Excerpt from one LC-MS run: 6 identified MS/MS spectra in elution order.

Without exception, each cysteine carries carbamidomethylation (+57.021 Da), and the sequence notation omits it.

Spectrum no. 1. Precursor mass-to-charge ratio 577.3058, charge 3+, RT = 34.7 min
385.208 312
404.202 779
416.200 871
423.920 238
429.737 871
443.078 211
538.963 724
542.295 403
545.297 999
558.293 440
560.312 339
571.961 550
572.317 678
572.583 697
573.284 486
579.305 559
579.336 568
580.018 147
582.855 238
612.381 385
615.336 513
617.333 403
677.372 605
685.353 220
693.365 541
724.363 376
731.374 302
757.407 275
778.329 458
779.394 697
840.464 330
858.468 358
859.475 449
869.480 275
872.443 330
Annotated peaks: 429.74 y8^2, 538.96 y15^3, 573.28 b5, 579.31 y11^2, 693.37 y13^2, 757.41 b7, 840.46 y8-H2O, 858.47 y8, 872.44 b8
Leading candidate: DTKDILADKNISPDGK - probable, 90%
Mods: none
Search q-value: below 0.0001
Protein: Peptidase S9, prolyl oligopeptidase active site domain protein (Fjoh_0636, A5FM97)
Neutral mass: 1728.896 Da
Order taken from the database: T2-K3, D4-I5, L6-A7, K9-K16

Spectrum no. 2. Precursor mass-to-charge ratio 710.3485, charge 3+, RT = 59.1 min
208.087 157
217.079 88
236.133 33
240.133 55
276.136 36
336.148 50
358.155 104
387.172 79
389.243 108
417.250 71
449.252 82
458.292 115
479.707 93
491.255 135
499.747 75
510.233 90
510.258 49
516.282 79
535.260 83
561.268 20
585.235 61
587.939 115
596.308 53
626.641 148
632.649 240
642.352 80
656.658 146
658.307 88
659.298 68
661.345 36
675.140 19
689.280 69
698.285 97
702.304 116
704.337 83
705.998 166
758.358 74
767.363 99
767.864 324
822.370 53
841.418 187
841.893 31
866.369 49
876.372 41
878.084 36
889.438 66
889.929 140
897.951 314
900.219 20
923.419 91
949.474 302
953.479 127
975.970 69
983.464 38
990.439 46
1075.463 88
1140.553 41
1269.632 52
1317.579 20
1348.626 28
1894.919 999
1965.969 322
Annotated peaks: 491.26 y4, 596.31 b5, 704.34 p-H2O^3, 758.36 y12-H2O^2, 767.36 y12^2, 983.46 y16^2, 1140.55 y9, 1269.63 y10, 1894.92 y15, 1965.97 y16
Leading candidate: YATLFTYEKDDYKSWAK - probable, 90%
Mods: none
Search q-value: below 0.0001
Protein: Peptidoglycan hydrolase (SAMN05444388_11381, A0A1M5UBY8)
Neutral mass: 2128.024 Da
Order taken from the database: T3-F5, T6-Y7, K9-K13, S14-K17

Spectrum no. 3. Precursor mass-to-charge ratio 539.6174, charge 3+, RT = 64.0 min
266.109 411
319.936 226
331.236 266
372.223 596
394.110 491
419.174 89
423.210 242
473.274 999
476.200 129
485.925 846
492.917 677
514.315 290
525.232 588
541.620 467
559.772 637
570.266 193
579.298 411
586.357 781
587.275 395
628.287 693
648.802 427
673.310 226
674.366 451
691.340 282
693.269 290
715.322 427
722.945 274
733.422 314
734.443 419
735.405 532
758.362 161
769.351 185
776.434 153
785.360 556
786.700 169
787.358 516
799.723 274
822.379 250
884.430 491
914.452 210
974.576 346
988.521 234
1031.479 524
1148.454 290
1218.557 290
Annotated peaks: 372.22 y4, 473.27 y5, 570.27 b5, 586.36 y6, 691.34 b13-H2O^2, 733.42 y7, 785.36 b7, 884.43 b8, 1031.48 b9
Leading candidate: LGDHFTNVFLTGPAK - probable, 90%
Mods: none
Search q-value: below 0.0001
Protein: Diaminopimelate epimerase (dapF, A5FP09)
Neutral mass: 1615.830 Da
Order taken from the database: L1-F5, T6-N7, G12-K15

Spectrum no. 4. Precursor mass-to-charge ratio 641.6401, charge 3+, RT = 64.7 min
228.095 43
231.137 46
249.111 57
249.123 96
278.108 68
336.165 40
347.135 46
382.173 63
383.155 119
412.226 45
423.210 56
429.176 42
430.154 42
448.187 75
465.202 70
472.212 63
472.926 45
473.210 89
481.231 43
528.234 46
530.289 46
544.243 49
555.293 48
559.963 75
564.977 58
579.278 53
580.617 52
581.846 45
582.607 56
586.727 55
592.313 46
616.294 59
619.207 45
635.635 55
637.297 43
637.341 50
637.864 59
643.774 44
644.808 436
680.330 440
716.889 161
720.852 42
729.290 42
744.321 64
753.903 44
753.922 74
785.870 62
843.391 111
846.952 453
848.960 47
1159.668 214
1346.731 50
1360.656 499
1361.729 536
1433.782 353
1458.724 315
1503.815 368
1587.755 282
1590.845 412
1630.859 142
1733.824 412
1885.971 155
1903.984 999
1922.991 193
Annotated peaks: 465.20 b4, 616.29 y10^2, 635.64 p-H2O^3, 644.81 y11^2, 680.33 y12^2, 720.85 y13-H2O^2, 785.87 y14-NH3^2, 843.39 y6, 1458.72 y13, 1587.76 y14
Leading candidate: STFEVAGTSTVHDWVMR - probable, 90%
Mods: none
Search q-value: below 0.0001
Protein: YceI-like domain-containing protein (SAMN05444388_101122, A0A1M5FVA0)
Neutral mass: 1921.898 Da
Order taken from the database: S1-F3, T8-V11, H12-R17
Apparently also in the isolation window: QTTSAASDVFMARPILGR (3+), giving 1159.67 y10, 1361.73 y12, 1503.82 y14, 1590.85 y15

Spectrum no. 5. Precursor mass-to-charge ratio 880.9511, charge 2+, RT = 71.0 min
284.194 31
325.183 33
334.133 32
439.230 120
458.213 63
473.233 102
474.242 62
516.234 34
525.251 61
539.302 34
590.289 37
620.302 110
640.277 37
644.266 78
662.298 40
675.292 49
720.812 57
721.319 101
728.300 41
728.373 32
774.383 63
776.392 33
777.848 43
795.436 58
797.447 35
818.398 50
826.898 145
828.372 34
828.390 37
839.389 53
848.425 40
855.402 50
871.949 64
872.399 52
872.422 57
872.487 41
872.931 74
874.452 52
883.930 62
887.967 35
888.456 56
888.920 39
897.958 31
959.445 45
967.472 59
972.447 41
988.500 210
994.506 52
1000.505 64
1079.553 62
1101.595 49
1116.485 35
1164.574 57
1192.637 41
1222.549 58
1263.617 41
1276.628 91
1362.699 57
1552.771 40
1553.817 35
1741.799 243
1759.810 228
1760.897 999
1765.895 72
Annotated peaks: 473.23 y4, 620.30 y5, 795.44 b8, 871.95 p-H2O^2, 872.42 p-NH3^2, 872.93 p-NH3^2 isotope, 1079.55 y9, 1192.64 y10, 1760.90 p
Leading candidate: AHASTTIIAQFFPNDK - probable, 90%
Mods: none
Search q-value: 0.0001
Protein: Phosphoglycerate kinase (pgk, A0A1M6PP41)
Neutral mass: 1759.888 Da
Order taken from the database: A1-T6, A9-F11, P13-K16
Apparently also in the isolation window: FADVNNIGLEVETNAR (2+), giving 590.29 y5, 818.40 y7, 988.50 y9, 1101.60 y10

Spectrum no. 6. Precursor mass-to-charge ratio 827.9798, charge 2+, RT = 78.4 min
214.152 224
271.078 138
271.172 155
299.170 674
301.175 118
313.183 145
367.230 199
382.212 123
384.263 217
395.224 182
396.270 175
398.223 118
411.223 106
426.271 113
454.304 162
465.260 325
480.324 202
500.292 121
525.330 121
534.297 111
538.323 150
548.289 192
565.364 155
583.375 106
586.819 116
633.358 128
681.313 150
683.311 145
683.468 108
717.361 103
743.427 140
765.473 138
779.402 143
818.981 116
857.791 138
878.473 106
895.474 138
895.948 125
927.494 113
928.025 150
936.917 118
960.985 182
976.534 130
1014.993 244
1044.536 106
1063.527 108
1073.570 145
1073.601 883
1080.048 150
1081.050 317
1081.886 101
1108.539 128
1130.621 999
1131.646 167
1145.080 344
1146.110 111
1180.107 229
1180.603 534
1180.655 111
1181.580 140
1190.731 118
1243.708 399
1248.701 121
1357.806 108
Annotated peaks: 271.17 a3, 299.17 b3, 395.22 b4-NH3, 411.22 int PVVD, 426.27 int AQII, 525.33 b5, 818.98 p-H2O^2, 976.53 y9, 1073.60 y10, 1130.62 y11, 1190.73 b12, 1243.71 y12
Leading candidate: VAQIIGPVVDVVFNGK - probable, 90%
Mods: none
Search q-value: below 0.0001
Protein: ATP synthase subunit beta (atpD, A5FLS1)
Neutral mass: 1653.945 Da
Order taken from the database: V1-Q3, V8-V12, F13-K16

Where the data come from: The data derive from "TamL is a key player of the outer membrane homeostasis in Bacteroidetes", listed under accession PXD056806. The sample derives from Flavobacterium johnsoniae. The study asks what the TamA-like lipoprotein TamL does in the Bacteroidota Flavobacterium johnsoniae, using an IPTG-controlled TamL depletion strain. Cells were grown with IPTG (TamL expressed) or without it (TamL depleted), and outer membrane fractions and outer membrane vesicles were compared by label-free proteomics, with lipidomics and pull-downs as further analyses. The sample: medium: CYE medium. Cleavage enzyme: trypsin. Spectra from timsTOF Pro.